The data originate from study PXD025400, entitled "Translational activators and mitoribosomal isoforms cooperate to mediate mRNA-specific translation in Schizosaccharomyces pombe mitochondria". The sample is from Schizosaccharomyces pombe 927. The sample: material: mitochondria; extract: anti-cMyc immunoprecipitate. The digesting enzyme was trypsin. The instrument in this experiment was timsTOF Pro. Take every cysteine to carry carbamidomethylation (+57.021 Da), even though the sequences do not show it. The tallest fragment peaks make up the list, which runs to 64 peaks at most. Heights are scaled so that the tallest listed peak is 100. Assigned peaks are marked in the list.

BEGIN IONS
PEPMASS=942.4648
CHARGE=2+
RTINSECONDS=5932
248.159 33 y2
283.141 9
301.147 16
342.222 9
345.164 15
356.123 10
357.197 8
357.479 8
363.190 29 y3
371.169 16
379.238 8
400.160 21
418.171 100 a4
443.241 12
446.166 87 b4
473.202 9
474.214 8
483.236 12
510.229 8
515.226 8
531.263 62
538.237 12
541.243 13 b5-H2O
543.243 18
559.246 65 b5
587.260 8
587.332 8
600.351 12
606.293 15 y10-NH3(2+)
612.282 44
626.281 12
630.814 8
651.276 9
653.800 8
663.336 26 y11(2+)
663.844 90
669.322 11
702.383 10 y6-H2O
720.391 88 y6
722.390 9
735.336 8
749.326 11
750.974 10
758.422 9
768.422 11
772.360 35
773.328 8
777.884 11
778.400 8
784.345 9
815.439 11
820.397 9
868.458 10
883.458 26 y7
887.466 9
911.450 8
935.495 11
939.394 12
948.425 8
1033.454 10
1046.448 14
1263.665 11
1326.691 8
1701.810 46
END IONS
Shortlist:
#1 SDGWIPVM[Oxidation]VYPFIDTK	90%
Precursor error: -1.3 ppm; Measured neutral mass: 1882.915 Da; Order not shown by the fragments: S1-W4, P6-V9, P11-I13, T15-K16